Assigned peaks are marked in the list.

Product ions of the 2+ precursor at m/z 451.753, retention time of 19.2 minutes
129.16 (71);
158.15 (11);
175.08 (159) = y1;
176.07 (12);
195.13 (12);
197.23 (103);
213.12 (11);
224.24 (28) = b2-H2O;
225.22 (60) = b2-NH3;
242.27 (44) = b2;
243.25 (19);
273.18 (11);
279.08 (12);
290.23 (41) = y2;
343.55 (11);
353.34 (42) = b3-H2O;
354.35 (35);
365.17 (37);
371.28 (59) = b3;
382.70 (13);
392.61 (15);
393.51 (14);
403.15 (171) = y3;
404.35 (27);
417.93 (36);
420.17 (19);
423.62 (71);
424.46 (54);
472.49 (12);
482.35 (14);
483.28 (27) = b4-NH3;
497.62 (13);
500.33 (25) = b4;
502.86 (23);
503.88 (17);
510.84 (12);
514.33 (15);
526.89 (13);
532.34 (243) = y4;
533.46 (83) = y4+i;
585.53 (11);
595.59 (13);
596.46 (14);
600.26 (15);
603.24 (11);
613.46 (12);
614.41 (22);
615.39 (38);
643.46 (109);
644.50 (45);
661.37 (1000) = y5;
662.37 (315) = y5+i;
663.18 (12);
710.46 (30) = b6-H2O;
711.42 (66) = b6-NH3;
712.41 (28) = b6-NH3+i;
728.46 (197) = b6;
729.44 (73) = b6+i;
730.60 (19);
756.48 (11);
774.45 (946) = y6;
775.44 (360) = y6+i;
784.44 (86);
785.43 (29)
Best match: KLEEIDR
Posterior probability: 99%
Could also be: none found
Molecular formula: C38H67N11O14
Intensity explained: 77%
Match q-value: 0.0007
Residues whose order the peaks leave open: none

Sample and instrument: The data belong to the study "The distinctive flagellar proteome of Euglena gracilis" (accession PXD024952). The specimen is from Euglena gracilis. Sample conditions: strain: Z1; medium: Hutner's medium; material: flagellar fraction. enzyme=trypsin. The mass spectrometer used was LTQ Orbitrap Velos, with CID as the fragmentation method. Fragment masses are of low resolution, good to about 0.5 m/z.